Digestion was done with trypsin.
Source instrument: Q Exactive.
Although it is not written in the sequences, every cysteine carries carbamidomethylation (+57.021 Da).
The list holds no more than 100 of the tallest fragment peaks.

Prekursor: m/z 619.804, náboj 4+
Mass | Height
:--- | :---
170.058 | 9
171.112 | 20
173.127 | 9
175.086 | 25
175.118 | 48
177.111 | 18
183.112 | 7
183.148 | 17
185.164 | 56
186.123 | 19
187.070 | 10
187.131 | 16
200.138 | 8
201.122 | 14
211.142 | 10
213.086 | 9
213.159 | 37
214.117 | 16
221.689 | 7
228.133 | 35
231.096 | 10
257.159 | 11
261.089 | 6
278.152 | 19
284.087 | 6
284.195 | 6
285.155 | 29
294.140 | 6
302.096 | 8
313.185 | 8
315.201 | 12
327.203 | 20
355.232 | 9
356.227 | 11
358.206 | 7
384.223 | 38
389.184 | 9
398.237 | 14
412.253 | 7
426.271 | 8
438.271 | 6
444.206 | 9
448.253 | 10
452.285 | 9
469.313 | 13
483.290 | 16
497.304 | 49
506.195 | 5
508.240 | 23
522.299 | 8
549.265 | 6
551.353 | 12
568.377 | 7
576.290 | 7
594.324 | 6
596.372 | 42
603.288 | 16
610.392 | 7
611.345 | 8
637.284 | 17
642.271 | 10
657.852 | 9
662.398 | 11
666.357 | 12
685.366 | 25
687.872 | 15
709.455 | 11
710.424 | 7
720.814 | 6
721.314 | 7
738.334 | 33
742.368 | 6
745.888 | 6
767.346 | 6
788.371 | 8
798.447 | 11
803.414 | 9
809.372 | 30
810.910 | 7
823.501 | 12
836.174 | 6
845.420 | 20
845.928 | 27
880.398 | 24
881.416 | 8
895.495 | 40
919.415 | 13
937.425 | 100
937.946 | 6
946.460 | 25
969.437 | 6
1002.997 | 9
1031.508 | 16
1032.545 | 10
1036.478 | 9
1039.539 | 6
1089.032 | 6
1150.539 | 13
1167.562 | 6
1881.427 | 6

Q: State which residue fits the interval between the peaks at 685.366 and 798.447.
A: The gap equals 113.081 and corresponds to leucine or isoleucine (L/I), which has a residue mass of 113.084.

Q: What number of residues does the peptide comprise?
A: 20 residues in total.

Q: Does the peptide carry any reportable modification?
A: Yes. Present: oxidation on W7.

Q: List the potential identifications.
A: IGEDGLW[+15.9949]AEDRWHPLYYAIR (prob. 0.90)

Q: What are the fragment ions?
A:
mz,ion
175.118,y1 +R
522.299,y4 +YAI
685.366,y5 +Y
798.447,y6 +L
895.495,y7 +P
448.253,y7²⁺
1032.545,y8 +H
687.872,y10²⁺ +RW
845.420,y13²⁺ +AED
946.460,y14²⁺ +W[+15.9949]
1002.997,y15²⁺ +L
1031.508,y16²⁺ +G
1089.032,y17²⁺ +D
788.371,y19³⁺ +GE
171.112,b2 +IG
937.946,y14-NH3²⁺
969.437,b9-H2O
845.928,y13²⁺+i